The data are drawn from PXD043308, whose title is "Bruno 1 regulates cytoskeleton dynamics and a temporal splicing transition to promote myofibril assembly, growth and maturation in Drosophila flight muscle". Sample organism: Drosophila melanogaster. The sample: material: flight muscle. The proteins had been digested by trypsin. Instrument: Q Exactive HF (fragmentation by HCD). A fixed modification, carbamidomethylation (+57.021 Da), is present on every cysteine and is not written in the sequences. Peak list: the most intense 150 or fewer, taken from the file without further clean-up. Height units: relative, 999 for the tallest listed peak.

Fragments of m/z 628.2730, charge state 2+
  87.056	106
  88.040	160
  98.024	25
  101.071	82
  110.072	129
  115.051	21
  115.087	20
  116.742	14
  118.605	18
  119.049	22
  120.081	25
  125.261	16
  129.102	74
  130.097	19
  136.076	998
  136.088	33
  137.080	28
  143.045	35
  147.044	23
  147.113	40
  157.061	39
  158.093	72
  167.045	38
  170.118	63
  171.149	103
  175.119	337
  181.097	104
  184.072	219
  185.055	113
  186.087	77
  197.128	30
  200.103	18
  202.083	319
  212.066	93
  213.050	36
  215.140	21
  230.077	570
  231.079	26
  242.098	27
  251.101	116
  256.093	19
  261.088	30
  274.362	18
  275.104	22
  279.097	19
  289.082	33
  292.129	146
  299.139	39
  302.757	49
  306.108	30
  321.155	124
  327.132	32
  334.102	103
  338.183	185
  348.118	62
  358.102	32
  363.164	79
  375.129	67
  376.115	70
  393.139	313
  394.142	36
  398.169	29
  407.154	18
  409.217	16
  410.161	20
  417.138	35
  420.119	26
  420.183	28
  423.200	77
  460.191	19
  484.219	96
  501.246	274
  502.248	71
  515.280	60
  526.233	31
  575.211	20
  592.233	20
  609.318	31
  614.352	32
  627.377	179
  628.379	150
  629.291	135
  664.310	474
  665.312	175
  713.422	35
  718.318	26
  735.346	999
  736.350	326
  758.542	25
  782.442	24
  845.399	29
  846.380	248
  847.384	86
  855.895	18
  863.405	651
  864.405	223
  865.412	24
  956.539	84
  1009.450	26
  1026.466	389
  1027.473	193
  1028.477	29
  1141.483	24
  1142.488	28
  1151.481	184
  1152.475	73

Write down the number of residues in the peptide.
9 amino acid residues.

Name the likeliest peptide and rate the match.
NDYQAYYYR
Confidence: confident

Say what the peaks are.
175.119 (y1), 338.183 (y2), 501.246 (y3), 664.310 (y4), 735.346 (y5), 863.405 (y6), 1026.466 (y7), 1141.483 (y8), 230.077 (b2), 393.139 (b3), 592.233 (b5), 158.093 (y1-NH3), 321.155 (y2-NH3), 484.219 (y3-NH3), 718.318 (y5-NH3), 846.380 (y6-NH3), 1009.450 (y7-NH3), 212.066 (b2-H2O), 213.050 (b2-NH3), 375.129 (b3-H2O), 376.115 (b3-NH3), 575.211 (b5-NH3), 87.056 (a1), 202.083 (a2), 200.103 (QA internal), 251.101 (DY-CO internal), 279.097 (DY internal), 292.129 (YQ internal), 299.139 (YY-CO internal), 327.132 (YY internal), 363.164 (YQA internal), 398.169 (AYY internal), 407.154 (DYQ internal), 526.233 (YQAY internal), 88.040 (immonium D), 101.071 (immonium Q), 136.076 (immonium Y), 137.080 (immonium Y 13C), 231.079 (b2 13C), 394.142 (b3 13C), 502.248 (y3 13C), 665.312 (y4 13C), 736.350 (y5 13C), 847.384 (y6-NH3 13C), 864.405 (y6 13C), 865.412 (y6 13C2), 1027.473 (y7 13C), 1028.477 (y7 13C2), 1142.488 (y8 13C)

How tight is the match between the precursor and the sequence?
Theory gives m/z 628.2726; the error is then +0.7 ppm.

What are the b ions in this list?
b2, b3 and b5.

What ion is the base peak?
m/z 735.346: y5, the last 5 residues (AYYYR), charge 1+.